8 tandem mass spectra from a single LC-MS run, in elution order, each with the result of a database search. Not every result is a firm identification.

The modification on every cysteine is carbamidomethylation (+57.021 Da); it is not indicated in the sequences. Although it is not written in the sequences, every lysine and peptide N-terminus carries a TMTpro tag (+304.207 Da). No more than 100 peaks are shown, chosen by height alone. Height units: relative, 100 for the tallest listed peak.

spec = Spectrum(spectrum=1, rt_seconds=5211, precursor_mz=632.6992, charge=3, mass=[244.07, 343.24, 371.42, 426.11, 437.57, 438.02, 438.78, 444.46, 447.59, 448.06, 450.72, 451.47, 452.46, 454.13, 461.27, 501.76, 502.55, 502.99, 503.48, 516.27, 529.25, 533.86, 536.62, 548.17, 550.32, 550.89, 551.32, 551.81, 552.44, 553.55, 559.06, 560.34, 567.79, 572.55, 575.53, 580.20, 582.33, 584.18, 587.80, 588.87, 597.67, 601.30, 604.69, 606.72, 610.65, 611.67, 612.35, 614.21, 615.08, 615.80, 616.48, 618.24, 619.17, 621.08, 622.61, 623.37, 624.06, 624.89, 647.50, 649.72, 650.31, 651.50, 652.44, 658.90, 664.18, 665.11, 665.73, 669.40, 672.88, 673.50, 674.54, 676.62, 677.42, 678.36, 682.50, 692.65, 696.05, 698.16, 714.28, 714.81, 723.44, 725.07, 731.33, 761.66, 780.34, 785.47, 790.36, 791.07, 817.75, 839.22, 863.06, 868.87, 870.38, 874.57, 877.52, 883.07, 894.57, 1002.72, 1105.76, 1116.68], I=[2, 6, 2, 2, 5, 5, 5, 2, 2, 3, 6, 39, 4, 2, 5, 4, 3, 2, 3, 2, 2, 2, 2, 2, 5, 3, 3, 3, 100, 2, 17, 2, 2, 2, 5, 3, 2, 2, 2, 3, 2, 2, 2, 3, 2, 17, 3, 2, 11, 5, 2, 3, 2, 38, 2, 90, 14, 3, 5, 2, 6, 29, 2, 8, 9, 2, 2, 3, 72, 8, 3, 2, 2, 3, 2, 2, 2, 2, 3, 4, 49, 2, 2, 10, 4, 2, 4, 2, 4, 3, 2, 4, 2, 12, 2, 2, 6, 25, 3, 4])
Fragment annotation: 451.47: y1; 452.46: y1 iso1; 552.44: y2; 553.55: y2 iso1; 559.06: b7 2+; 623.37: b8 2+; 647.50: b3; 651.50: y3; 652.44: y3 iso1; 664.18: b9-H2O 2+; 672.88: b9 2+; 723.44: b10 2+; 761.66: b4; 874.57: b5; 894.57: y5; 1002.72: b6; 1116.68: b7
Peptide matches:
  GVWNLQNEVTK (confidence 0.99)
Modified residues: only the fixed ones; Formula: C73[13C]14H140N18[15N]4O24; Precursor error: -0.2 ppm; Bond coverage: 8 of 10; Taxon: Mus musculus

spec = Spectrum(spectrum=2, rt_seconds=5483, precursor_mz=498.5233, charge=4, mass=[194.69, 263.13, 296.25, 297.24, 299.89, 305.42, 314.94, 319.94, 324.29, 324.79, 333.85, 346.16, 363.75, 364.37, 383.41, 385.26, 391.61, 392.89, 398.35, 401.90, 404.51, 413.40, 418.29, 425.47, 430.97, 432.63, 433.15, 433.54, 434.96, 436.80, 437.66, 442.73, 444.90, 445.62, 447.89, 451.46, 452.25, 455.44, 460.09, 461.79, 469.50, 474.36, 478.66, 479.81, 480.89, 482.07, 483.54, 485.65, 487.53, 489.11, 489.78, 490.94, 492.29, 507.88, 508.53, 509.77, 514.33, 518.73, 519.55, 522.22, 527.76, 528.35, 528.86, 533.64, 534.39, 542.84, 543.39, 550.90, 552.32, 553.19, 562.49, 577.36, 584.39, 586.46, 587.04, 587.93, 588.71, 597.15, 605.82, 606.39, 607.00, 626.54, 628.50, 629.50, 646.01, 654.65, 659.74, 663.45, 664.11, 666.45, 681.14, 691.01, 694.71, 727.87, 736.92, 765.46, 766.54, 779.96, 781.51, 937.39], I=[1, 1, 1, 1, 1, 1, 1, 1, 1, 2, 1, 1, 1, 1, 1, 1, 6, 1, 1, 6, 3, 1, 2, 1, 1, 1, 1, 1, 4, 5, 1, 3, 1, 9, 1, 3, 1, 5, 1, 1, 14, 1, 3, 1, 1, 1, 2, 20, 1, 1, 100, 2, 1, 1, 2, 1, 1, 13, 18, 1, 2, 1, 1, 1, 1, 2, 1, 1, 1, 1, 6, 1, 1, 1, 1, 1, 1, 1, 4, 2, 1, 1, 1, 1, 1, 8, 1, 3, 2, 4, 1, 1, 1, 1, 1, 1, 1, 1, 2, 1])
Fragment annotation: 418.29: b1; 445.62: y6-H2O 2+ or y6-NH3 2+; 451.46: y1; 469.50: b6 2+; 518.73: y7-H2O 2+; 519.55: b2; 542.84: b7 2+; 562.49: y8 2+; 605.82: y9 2+; 663.45: y10 2+; 666.45: b3; 781.51: b4
Peptide matches:
  LTFDSS[Dehydrated]FSPNTGK (confidence 0.35)
  LTFDSSFSPNT[Dehydrated]GK (confidence 0.25)
  LTFDS[Dehydrated]SFSPNTGK (confidence 0.15)
  LTFDSSFS[Dehydrated]PNTGK (confidence 0.05)
Too few site-determining ions to place the modification firmly.
Taxon: Mus musculus

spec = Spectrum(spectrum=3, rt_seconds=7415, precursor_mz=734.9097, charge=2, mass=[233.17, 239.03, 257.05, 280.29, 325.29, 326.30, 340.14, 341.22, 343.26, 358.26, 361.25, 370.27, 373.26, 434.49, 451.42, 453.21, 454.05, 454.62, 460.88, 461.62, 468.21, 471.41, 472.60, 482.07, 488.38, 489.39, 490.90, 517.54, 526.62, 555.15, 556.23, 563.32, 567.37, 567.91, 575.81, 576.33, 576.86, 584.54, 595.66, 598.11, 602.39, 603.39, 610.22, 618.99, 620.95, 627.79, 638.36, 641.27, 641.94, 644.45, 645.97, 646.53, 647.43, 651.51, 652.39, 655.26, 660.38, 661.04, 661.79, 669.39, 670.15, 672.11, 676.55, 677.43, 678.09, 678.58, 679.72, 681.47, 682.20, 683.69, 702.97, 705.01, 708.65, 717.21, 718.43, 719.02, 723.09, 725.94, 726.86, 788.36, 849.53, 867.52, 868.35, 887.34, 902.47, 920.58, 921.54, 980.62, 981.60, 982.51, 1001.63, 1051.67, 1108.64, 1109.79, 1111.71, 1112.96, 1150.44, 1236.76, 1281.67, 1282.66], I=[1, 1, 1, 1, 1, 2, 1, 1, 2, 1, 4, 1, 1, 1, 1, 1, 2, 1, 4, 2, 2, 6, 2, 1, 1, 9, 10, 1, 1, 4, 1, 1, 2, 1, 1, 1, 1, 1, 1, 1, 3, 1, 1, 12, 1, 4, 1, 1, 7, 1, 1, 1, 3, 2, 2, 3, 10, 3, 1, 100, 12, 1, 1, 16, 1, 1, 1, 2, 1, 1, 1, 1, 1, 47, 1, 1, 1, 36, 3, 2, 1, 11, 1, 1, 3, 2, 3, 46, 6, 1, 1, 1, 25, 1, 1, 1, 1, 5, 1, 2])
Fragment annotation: 343.26: y3-H2O; 361.25: y3; 468.21: b1; 471.41: y4-H2O; 472.60: y4-H2O iso1; 489.39: y4; 602.39: y5; 603.39: y5 iso1; 681.47: b3; 725.94: p-H2O 2+; 867.52: b4; 868.35: b4 iso1; 902.47: y7; 980.62: b5; 981.60: b5 iso1; 1108.64: b6; 1109.79: b6 iso1; 1236.76: b7
Peptide matches:
  YVNWIQQTI (confidence 0.99)
Modified residues: only the fixed ones; Formula: C63[13C]7H106N14[15N]2O18; Precursor error: +0.1 ppm; Bond coverage: 7 of 8

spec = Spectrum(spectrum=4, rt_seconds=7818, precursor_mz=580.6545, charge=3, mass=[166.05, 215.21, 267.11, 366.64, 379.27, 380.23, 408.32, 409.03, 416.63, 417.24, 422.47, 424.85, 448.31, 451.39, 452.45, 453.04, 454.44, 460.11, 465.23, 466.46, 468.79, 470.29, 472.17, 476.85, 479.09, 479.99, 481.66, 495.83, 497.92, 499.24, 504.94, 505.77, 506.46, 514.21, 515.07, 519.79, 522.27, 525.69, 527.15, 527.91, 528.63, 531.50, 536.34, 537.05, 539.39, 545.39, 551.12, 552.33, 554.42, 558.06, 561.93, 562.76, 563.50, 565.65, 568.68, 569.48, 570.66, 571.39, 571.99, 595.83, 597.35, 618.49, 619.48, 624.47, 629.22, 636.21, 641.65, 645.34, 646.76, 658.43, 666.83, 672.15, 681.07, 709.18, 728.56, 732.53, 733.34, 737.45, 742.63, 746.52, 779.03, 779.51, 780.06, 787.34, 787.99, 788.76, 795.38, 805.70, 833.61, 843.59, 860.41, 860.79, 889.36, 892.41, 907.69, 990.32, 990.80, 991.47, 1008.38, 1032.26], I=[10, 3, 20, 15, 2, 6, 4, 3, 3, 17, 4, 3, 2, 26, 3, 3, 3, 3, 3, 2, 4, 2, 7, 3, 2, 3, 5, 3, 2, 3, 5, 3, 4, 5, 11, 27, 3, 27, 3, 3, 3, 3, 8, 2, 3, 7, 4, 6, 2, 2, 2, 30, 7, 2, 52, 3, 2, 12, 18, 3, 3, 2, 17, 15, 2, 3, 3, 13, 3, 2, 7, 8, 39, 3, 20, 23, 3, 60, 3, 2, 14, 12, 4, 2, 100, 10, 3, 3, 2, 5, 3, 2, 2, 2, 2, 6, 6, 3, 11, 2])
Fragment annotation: 166.05: y1; 267.11: y2; 380.23: y3; 417.24: b5 2+; 619.48: b3; 624.47: b9 2+; 681.07: b10 2+; 728.56: b11-H2O 2+; 732.53: b4; 733.34: b4 iso1; 737.45: b11 2+; 779.03: b12-H2O 2+; 779.51: y7; 787.99: b12 2+; 833.61: b5; 1008.38: y9
Peptide matches:
  SNLLTQDNGILTF (confidence 0.90)
Modified residues: only the fixed ones; Formula: C71[13C]7H127N17[15N]2O25; Precursor error: -0.5 ppm; Bond coverage: 8 of 12; Taxon: Mus musculus

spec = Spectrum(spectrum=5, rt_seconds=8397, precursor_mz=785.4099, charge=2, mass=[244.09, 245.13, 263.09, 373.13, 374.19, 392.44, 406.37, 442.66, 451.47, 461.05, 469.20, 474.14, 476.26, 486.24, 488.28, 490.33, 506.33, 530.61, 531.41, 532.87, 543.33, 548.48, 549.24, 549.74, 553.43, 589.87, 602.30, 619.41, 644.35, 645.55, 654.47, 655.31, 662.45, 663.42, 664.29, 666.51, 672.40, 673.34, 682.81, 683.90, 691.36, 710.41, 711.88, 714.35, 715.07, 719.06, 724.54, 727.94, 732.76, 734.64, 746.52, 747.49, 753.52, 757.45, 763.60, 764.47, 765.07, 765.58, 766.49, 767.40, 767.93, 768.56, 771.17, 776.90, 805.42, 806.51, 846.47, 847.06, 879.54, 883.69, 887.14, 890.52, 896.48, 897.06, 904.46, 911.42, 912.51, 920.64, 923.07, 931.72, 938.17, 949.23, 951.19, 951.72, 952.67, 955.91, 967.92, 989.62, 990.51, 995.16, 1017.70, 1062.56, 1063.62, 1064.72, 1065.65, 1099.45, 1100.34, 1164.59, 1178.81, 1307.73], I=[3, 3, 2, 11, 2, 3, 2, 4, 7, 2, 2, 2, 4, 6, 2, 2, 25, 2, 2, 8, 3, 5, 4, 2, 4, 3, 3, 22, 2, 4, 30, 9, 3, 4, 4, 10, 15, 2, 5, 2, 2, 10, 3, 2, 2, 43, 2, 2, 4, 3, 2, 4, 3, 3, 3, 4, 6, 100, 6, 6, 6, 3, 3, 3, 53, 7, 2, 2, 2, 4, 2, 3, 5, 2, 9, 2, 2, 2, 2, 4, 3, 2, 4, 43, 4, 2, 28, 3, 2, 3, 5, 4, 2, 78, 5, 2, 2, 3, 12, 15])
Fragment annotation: 263.09: y2; 406.37: b1; 488.28: y4-H2O; 506.33: y4; 553.43: b2; 602.30: y5-NH3; 619.41: y5; 666.51: b3; 747.49: b4-H2O; 765.58: b4; 766.49: b4 iso1; 805.42: y6; 806.51: y6 iso1; 904.46: y7; 951.72: b5; 952.67: b5 iso1; 1064.72: b6; 1065.65: b6 iso1; 1164.59: y9; 1178.81: b7; 1307.73: b8
Peptide matches:
  TFLVWINEED (confidence 0.99)
Modified residues: only the fixed ones; Formula: C67[13C]7H109N13[15N]2O22; Precursor error: +0.3 ppm; Bond coverage: 8 of 9; Taxon: Mus musculus

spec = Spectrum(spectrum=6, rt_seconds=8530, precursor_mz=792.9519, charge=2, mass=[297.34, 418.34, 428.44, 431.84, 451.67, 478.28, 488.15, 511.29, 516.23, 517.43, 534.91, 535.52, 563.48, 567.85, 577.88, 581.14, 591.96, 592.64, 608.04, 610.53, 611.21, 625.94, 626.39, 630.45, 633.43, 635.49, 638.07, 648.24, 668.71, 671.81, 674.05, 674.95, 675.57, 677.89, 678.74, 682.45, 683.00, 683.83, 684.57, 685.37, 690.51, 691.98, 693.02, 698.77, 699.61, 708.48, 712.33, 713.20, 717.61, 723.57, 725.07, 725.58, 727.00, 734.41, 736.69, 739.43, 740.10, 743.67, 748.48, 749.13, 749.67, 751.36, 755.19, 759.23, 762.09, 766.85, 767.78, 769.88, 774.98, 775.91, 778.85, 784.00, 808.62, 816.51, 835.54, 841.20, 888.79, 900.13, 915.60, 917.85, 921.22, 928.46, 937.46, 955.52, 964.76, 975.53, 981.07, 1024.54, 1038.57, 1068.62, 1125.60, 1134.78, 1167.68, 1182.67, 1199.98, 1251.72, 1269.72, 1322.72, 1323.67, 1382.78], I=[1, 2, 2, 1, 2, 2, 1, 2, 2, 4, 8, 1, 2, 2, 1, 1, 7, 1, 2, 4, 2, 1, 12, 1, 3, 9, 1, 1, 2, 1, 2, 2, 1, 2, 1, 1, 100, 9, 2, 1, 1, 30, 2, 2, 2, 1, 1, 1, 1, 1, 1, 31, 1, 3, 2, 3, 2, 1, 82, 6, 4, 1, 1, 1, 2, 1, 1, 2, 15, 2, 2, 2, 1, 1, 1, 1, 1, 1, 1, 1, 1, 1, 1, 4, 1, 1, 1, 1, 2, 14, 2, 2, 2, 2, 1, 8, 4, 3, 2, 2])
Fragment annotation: 517.43: y6; 563.48: b2-H2O; 955.52: b5; 1068.62: b6; 1125.60: b7; 1167.68: y11; 1251.72: b9-H2O; 1269.72: b9
Peptide matches:
  LYSTWIGGSILA (confidence 0.90)
Modified residues: only the fixed ones; Formula: C69[13C]7H118N14[15N]2O20; Precursor error: +0.5 ppm; Bond coverage: 5 of 11

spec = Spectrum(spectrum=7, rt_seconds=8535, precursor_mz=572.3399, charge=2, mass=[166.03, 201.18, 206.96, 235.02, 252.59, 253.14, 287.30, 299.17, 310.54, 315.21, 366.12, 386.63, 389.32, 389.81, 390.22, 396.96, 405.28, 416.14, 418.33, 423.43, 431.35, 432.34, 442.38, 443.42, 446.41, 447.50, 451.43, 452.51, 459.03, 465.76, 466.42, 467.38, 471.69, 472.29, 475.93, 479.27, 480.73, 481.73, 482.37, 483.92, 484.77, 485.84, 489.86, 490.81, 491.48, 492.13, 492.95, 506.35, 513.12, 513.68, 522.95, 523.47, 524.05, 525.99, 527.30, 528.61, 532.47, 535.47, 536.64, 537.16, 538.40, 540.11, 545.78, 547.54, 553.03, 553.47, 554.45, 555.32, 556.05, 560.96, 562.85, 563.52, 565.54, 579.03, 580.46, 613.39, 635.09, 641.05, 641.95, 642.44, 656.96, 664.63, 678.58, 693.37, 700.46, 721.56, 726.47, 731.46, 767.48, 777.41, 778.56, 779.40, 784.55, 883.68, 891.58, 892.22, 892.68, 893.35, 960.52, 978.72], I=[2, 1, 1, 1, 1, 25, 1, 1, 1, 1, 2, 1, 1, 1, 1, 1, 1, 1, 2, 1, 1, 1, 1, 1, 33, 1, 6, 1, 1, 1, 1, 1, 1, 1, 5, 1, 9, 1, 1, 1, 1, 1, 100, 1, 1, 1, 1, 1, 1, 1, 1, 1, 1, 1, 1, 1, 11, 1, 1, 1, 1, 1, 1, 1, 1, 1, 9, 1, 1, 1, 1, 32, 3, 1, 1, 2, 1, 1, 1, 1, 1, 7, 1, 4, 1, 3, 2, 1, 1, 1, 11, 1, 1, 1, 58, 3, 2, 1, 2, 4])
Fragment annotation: 253.14: y2; 418.33: b1; 563.52: p-H2O 2+; 565.54: b2; 664.63: b3; 721.56: b4; 778.56: b5; 779.40: b5 iso1; 891.58: b6; 978.72: b7
Peptide matches:
  LFVGGLSF (confidence 0.99)
Modified residues: only the fixed ones; Formula: C50[13C]7H87N9[15N]2O13; Precursor error: -0.7 ppm; Bond coverage: 7 of 7; Taxon: Mus musculus

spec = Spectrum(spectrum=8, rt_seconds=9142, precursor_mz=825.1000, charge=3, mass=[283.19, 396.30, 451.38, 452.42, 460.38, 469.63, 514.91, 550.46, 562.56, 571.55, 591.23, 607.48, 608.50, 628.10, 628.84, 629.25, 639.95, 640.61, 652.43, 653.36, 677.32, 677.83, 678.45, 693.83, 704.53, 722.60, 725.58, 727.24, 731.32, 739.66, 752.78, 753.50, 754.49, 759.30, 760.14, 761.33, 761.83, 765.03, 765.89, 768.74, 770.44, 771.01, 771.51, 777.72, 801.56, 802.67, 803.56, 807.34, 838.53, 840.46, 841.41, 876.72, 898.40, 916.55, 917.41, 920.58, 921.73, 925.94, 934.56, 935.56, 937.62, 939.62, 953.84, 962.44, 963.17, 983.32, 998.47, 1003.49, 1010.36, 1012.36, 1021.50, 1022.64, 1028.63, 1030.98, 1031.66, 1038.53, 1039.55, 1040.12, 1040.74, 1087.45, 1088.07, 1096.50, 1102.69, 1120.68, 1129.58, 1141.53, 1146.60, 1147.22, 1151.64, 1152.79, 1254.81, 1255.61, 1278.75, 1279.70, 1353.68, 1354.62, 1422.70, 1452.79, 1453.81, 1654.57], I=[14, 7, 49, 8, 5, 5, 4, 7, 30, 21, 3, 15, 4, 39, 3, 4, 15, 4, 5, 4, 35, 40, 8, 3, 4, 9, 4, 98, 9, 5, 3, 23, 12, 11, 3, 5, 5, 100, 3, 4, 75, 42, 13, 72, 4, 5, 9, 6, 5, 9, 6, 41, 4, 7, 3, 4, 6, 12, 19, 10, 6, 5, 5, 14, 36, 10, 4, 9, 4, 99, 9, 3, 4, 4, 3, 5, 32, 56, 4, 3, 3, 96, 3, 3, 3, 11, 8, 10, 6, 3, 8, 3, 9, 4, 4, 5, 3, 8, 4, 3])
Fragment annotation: 283.19: y2; 396.30: y3; 571.55: b7 2+; 628.10: b8 2+; 652.43: b3; 677.83: b9 2+; 727.24: b10 2+; 770.44: b11 2+; 925.94: b14 2+; 934.56: y8; 935.56: y8 iso1; 983.32: b15 2+; 1003.49: y9-H2O or y18 2+; 1010.36: b6-H2O; 1021.50: y9; 1022.64: y9 iso1; 1028.63: b6; 1039.55: b16 2+; 1096.50: b17 2+; 1120.68: y10; 1141.53: b7; 1146.60: b18 2+; 1254.81: b8; 1255.61: b8 iso1; 1353.68: b9; 1452.79: b10; 1453.81: b10 iso1
Peptide matches:
  YSPDCTIIVVSNPVDILTY (confidence 0.90)
Modified residues: only the fixed ones; Formula: C106[13C]7H178N22[15N]2O35S; Precursor error: -0.0 ppm; Bond coverage: 12 of 18; Taxon: Mus musculus

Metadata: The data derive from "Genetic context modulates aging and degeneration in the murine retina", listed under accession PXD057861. Organism of origin: Mus musculus. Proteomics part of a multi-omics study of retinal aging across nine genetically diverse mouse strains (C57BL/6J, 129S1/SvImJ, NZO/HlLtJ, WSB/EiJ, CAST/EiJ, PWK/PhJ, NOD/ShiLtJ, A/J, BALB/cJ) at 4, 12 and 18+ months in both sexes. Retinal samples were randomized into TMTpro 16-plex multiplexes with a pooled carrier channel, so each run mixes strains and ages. Experimental condition: material: retina; mixed conditions: nine mouse strains at 4, 12 and 18 months, both sexes, plus pooled carrier channel. Enzymatic digestion was performed using trypsin. Acquisition details: instrument Orbitrap Eclipse, fragmentation CID. Fragment m/z values are accurate only to about 0.5.